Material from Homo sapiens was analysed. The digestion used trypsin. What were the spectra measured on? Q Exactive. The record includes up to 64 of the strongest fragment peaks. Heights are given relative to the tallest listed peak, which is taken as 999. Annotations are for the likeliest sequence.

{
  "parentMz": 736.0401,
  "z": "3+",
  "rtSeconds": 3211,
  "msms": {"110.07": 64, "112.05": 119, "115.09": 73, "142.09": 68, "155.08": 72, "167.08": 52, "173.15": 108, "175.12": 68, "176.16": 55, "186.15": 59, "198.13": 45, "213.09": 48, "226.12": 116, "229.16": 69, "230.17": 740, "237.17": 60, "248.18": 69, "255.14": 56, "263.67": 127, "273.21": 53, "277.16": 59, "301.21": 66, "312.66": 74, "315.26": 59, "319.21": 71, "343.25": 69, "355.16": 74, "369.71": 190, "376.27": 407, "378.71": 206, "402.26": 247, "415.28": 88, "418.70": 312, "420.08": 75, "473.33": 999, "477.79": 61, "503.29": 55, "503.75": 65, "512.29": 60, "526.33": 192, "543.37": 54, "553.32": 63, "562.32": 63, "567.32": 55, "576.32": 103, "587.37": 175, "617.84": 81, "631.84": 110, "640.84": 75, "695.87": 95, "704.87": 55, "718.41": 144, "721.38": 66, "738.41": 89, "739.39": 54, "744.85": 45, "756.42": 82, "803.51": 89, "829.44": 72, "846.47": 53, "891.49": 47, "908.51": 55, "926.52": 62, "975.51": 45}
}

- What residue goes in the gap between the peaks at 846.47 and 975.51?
  They sit 129.04 apart, and that matches glutamate (E) (residue mass 129.04).

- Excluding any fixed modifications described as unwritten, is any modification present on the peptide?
  Yes, it is modified: a TMT 6/10/11-plex tag on the N-terminus, phosphorylation on S3 and a TMT 6/10/11-plex tag on K15.

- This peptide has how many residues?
  The peptide has 15 residues.

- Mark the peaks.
  376.27 = y1 +K[TMT6plex] | 473.33 = y2 +P | 237.17 = y2(2+) | 587.37 = y3 +N | 718.41 = y4 +M | 846.47 = y5 +Q | 975.51 = y6 +E | 301.21 = b1 +[TMT6plex]-A | 229.16 = b2(2+) +R | 312.66 = b3(2+) +S[Phospho] | 418.70 = b5(2+) +PD | 503.75 = b7(2+) +LG | 744.85 = b11(2+) | 829.44 = y5-NH3 | 526.33 = b3-H3PO4 | 263.67 = b3-H3PO4(2+) | 738.41 = b5-H3PO4 | 369.71 = b5-H3PO4(2+) | 908.51 = b7-H3PO4 | 503.29 = b8-H3PO4(2+) | 567.32 = b9-H3PO4(2+) | 631.84 = b10-H3PO4(2+) | 695.87 = b11-H3PO4(2+) | 273.21 = a1 | 155.08 = internal GP | 213.09 = internal PD | 226.12 = internal PQ | 355.16 = internal PQE | 230.17 = tag ion

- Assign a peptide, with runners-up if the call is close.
  [TMT6plex]-ARS[Phospho]PDLGPQEQMNPK[TMT6plex]
Confidence: high

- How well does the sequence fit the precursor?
  A theoretical m/z of 736.0412 puts the error at -1.6 ppm.

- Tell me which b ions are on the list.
  b1, b2, b3, b5, b7 and b11.

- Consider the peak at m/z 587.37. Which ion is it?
  The signal at m/z 587.37 corresponds to y3, namely the last 3 residues (NPK), charge 1+.

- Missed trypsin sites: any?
  The peptide has 1, after R2.